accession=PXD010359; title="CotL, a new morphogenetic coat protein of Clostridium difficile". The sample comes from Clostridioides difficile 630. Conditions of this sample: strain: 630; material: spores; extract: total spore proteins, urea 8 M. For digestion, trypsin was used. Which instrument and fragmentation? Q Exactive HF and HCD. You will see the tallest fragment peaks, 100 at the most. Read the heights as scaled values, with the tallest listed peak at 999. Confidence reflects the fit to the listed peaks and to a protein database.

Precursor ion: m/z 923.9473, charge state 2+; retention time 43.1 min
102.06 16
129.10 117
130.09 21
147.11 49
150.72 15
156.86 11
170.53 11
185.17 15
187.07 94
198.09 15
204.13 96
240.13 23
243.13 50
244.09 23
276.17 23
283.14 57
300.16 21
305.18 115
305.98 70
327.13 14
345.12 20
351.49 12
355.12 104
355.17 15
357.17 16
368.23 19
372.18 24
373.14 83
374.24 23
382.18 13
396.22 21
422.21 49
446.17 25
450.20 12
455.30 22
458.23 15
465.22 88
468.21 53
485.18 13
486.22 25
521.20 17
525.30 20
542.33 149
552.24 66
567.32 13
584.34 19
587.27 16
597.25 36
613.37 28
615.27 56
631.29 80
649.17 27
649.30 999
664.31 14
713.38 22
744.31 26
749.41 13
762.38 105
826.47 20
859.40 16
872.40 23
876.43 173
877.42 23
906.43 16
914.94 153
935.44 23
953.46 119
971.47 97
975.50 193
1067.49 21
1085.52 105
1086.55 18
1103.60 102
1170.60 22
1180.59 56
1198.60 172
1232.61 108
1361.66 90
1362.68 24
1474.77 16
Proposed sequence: EGGELEEKVNIPSC[+57.0215]TGK (prob. 99%)
Chemical formula: C76H127N21O30S
Theoretical neutral mass: 1845.8778 Da
Precursor mass error: +1.2 ppm
Share of listed intensity explained: 82%
Bonds covered: 15 of 16
Source protein: 3-mercaptopyruvate sulfurtransferase (sseA, Q18C56)
Position in protein: 129-145
Organism: Clostridioides difficile
Neutral mass: 1845.880 Da
Stretches of unproven order: E1-G2
Annotated peaks: 649.30 = y(6), 975.50 = y(9), 876.43 = y(8), 1198.60 = b(11), 914.94 = precursor-H2O²⁺, 953.46 = b(9)-H2O, 129.10 = y(1)-H2O, 305.18 = y(3), 1232.61 = y(11), 1085.52 = b(10), 762.38 = y(7), 355.12 = b(4)-H2O, 1103.60 = y(10), 971.47 = b(9), 204.13 = y(2), 187.07 = b(2), 1361.66 = y(12), 465.22 = y(4), 373.14 = b(4), 631.29 = y(6)-H2O, 552.24 = y(5), 1180.59 = b(11)-H2O, 615.27 = b(6), 468.21 = b(5)-H2O, 243.13 = int(EL), 147.11 = y(1), 597.25 = b(6)-H2O, 744.31 = b(7), 486.22 = b(5), 446.17 = int(PSC[+57.0215]T), 372.18 = int(ELE), 872.40 = b(8), 244.09 = b(3), 1170.60 = a(11), 455.30 = int(KVNI), 130.09 = y(1)-NH3, 300.16 = int(GEL), 1067.49 = b(10)-H2O, 345.12 = int(PSC[+57.0215]), 1086.55 = y(10)-NH3, 1474.77 = y(13), 587.27 = a(6), 859.40 = y(8)-NH3, 102.06 = a(1), 458.23 = a(5)